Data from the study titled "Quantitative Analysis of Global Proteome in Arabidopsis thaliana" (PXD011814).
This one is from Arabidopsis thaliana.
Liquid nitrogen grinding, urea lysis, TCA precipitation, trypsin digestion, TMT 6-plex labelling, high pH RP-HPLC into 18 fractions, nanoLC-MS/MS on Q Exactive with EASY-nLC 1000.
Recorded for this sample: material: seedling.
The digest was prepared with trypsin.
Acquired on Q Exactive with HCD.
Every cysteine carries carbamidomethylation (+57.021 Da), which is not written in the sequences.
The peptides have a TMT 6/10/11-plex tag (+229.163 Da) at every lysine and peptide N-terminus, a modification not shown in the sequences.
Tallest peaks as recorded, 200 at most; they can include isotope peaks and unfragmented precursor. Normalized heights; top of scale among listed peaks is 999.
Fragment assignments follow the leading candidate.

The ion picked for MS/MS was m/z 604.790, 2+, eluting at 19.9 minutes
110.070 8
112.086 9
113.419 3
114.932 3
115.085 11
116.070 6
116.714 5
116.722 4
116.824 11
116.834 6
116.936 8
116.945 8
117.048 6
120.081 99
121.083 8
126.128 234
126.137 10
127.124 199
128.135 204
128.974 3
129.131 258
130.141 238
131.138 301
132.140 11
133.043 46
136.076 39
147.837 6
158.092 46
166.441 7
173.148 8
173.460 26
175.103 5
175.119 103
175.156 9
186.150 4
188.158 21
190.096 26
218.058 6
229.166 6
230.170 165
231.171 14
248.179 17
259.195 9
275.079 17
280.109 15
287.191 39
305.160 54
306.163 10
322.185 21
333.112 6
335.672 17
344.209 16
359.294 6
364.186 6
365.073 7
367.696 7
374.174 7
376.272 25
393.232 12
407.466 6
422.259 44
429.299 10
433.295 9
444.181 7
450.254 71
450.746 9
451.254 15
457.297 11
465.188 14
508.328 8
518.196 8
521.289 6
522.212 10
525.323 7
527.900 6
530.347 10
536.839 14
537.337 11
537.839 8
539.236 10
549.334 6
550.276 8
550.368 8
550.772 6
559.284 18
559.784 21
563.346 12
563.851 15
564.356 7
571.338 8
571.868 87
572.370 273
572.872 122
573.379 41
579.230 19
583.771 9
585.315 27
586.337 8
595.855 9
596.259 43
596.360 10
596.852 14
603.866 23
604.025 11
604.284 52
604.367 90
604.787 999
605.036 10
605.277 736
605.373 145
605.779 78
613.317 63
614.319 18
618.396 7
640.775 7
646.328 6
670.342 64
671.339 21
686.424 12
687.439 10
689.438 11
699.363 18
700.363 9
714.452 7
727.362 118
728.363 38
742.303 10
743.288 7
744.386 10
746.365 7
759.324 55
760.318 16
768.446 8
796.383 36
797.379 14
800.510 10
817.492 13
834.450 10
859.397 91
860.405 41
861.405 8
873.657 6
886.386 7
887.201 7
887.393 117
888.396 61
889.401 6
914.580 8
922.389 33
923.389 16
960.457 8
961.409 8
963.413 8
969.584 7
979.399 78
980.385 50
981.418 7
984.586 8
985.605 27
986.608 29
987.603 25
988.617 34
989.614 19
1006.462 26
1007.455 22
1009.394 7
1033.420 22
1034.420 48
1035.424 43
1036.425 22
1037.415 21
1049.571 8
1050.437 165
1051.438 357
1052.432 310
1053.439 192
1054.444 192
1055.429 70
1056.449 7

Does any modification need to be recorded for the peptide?
No.

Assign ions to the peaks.
175.119 → y1 +R
322.185 → y2 +F
539.236 → y4 +GC
596.259 → y5 +G
759.324 → y6 +Y
922.389 → y7 +Y
287.191 → b1 +G
450.254 → b2 +Y
613.317 → b3 +Y
670.342 → b4 +G
727.362 → b5 +G
887.393 → b6 +C
158.092 → y1-NH3
305.160 → y2-NH3
465.188 → y3-NH3
522.212 → y4-NH3
579.230 → y5-NH3
742.303 → y6-NH3
259.195 → a1
422.259 → a2
585.315 → a3
699.363 → a5
859.397 → a6
604.787 → prec++
275.079 → internal-GGC
112.086 → immonium R-NH3
120.081 → immonium F
133.043 → immonium C(cam)
136.076 → immonium Y
230.170 → cleaved tag
126.128 → reporter
127.124 → reporter
128.135 → reporter
129.131 → reporter
130.141 → reporter
131.138 → reporter
121.083 → immonium F isotope
132.140 → reporter isotope
231.171 → cleaved tag isotope
306.163 → y2-NH3 isotope
451.254 → b2 isotope
614.319 → b3 isotope
671.339 → b4 isotope
700.363 → a5 isotope
728.363 → b5 isotope
860.405 → a6 isotope
861.405 → a6 2nd isotope
888.396 → b6 isotope
889.401 → b6 2nd isotope
923.389 → y7 isotope

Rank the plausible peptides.
GYYGGCFR
Posterior probability: 0.99
Also possible: none